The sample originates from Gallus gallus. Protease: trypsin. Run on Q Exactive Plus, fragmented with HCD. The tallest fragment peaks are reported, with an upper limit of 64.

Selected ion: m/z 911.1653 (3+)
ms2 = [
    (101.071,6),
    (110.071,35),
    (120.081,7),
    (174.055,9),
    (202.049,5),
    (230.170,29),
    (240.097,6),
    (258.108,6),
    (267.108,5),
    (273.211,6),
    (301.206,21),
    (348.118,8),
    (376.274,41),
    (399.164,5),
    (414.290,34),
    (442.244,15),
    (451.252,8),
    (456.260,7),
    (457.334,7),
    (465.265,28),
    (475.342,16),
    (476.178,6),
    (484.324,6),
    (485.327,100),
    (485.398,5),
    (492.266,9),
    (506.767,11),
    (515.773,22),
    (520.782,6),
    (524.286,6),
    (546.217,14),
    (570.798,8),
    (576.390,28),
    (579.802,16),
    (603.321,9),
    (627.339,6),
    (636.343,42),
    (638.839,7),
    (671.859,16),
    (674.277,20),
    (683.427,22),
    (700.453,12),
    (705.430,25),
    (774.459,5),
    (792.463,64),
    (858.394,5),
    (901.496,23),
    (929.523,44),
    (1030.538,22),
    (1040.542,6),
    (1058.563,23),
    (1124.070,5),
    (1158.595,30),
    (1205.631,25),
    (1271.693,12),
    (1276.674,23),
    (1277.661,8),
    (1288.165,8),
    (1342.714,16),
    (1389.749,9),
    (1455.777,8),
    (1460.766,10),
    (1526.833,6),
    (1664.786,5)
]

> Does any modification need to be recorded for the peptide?
Yes, it carries a TMT 6/10/11-plex tag on the N-terminus, dioxidation on W6 and a TMT 6/10/11-plex tag on K20.

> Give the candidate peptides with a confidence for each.
[+229.1629]-ALAPTW[+31.9898]EQLALAFEHSETVK[+229.1629], 0.90

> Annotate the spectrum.
376.274 (y1) | 475.342 (y2) | 576.390 (y3) | 705.430 (y4) | 792.463 (y5) | 929.523 (y6) | 465.265 (y6++) | 1058.563 (y7) | 1205.631 (y8) | 603.321 (y8++) | 1276.674 (y9) | 638.839 (y9++) | 1389.749 (y10) | 1124.070 (y17++) | 301.206 (b1) | 414.290 (b2) | 485.327 (b3) | 683.427 (b5) | 901.496 (b6) | 1030.538 (b7) | 1158.595 (b8) | 1342.714 (b10) | 1526.833 (b12) | 774.459 (y5-H2O) | 456.260 (y6-H2O++) | 520.782 (y7-H2O++) | 273.211 (a1) | 457.334 (a3) | 240.097 (EQ-H2O internal) | 258.108 (EQ internal) | 267.108 (EH internal) | 348.118 (W[+31.9898]E internal) | 476.178 (W[+31.9898]EQ internal) | 546.217 (PTW[+31.9898]E internal) | 674.277 (PTW[+31.9898]EQ internal) | 101.071 (Imm-Q) | 110.071 (Imm-H) | 120.081 (Imm-F) | 230.170 (whole tag)

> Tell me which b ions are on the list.
b1, b2, b3, b5, b6, b7, b8, b10 and b12.